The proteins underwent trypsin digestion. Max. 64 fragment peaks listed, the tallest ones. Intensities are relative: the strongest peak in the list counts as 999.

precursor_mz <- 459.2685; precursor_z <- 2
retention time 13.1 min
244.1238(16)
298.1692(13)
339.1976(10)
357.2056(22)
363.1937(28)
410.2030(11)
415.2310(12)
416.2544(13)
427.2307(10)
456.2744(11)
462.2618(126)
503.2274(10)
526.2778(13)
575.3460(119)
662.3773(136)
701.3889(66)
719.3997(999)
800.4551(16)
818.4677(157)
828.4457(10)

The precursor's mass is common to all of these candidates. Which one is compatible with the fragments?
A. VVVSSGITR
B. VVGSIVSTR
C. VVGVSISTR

The peptide is VVGSIVSTR (B). Matched fragment ions of the b and y series: 2 for A, 7 for B and 4 for C.

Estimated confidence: 99%
Matched peaks:
- y3, 363.1937
- y4, 462.2618
- y5, 575.3460
- y6, 662.3773
- y7, 719.3997
- y8, 818.4677
- b5, 456.2744
- y7-H2O, 701.3889
- y8-H2O, 800.4551